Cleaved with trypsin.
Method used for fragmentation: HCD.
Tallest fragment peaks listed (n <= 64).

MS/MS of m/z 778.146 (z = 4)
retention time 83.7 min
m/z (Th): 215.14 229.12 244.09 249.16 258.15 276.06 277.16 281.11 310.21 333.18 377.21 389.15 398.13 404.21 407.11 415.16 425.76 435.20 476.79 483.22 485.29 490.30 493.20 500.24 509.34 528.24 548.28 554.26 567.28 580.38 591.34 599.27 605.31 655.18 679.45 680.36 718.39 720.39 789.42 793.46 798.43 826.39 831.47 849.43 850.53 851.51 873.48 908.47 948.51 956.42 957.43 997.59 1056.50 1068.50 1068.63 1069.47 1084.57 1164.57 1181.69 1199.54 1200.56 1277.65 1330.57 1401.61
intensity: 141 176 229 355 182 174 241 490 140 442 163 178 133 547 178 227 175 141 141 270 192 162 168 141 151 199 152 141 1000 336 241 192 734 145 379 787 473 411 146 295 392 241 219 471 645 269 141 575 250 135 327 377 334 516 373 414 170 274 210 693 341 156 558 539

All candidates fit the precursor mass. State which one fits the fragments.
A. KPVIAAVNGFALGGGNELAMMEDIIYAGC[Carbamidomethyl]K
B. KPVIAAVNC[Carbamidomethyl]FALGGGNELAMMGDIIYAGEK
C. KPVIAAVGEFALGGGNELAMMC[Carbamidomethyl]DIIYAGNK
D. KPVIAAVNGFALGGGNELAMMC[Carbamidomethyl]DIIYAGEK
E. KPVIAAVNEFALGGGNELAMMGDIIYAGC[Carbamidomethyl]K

D, i.e. KPVIAAVNGFALGGGNELAMMC[Carbamidomethyl]DIIYAGEK.

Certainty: confident
Explained peaks:
  229.12 internal DI
  244.09 internal NE
  258.15 y2-H2O
  276.06 internal C[Carbamidomethyl]D
  310.21 internal PVI
  333.18 y3
  389.15 internal C[Carbamidomethyl]DI
  404.21 y4
  407.11 internal MC[Carbamidomethyl]D
  425.76 b9 2+
  490.30 b10-H2O 2+
  509.34 b5
  567.28 y5
  580.38 b6
  679.45 b7
  680.36 y6
  789.42 b17-H2O 2+
  793.46 y7
  798.43 b17 2+
  908.47 y8
  956.42 y18-NH3 2+
  997.59 b10
  1068.50 y9
  1068.63 b11
  1181.69 b12
  1199.54 y10
  1330.57 y11
  1401.61 y12
Apparently also in the isolation window: YIEPPGGISGLTANELLGLMER (3+), giving b2 277.16, y3 435.20, y4 548.28, y5 605.31, y6 718.39, y7 831.47, b11 1084.57